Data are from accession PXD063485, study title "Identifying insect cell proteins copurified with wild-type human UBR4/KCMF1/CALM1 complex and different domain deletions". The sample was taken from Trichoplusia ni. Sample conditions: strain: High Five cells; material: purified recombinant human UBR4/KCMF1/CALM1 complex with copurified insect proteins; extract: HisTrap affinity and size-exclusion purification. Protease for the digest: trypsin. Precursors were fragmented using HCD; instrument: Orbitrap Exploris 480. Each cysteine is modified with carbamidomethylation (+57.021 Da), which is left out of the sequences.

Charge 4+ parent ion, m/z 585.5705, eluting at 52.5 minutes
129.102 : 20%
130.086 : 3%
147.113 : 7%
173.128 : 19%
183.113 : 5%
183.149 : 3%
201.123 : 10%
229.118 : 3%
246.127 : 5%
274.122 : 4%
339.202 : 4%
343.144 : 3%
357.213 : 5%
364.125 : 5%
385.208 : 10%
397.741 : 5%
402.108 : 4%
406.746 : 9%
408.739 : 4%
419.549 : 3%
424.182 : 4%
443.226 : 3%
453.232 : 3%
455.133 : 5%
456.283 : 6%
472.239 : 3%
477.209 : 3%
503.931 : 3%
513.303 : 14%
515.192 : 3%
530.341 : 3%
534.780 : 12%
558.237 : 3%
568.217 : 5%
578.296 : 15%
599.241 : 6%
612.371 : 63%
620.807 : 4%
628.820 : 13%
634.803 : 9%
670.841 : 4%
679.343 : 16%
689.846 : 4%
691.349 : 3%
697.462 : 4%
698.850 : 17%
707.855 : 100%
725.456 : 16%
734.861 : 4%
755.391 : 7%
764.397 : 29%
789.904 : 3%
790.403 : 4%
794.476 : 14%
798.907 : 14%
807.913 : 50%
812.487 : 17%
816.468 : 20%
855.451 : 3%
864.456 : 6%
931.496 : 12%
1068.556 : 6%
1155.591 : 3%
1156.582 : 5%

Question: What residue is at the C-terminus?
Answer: Residue: lysine (K).

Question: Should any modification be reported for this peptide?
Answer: Modifications to report: none.

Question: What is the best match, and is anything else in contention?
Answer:
- KVEVGVISLGTTSHDGTQRQVK (very strong)

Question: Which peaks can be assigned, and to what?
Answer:
* 129.10 = y1-H2O
* 130.09 = y1-NH3
* 147.11 = y1
* 173.13 = internal IS-CO
* 183.11 = internal IS-H2O
* 201.12 = internal IS
* 229.12 = internal VE
* 339.20 = b3-H2O
* 357.21 = b3
* 385.21 = internal VEVG
* 397.74 = b8-H2O++
* 406.75 = b8++
* 408.74 = y7++
* 419.55 = y11+++
* 453.23 = y12+++
* 456.28 = b4
* 472.24 = y13+++
* 513.30 = b5
* 530.34 = y4
* 534.78 = y9++
* 578.30 = y10++
* 612.37 = b6
* 628.82 = y11++
* 679.34 = y12++
* 697.46 = a7
* 698.85 = y13-H2O++
* 707.86 = y13++
* 725.46 = b7
* 755.39 = y14-H2O++
* 764.40 = y14++
* 794.48 = b8-H2O
* 798.91 = y15-H2O++
* 807.91 = y15++
* 812.49 = b8
* 816.47 = y7
* 855.45 = y16-H2O++
* 864.46 = y16++
* 931.50 = y8
* 1068.56 = y9
* 1155.59 = y10

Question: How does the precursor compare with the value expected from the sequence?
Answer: Referenced to the computed m/z of 585.5724, the error is -3.2 ppm.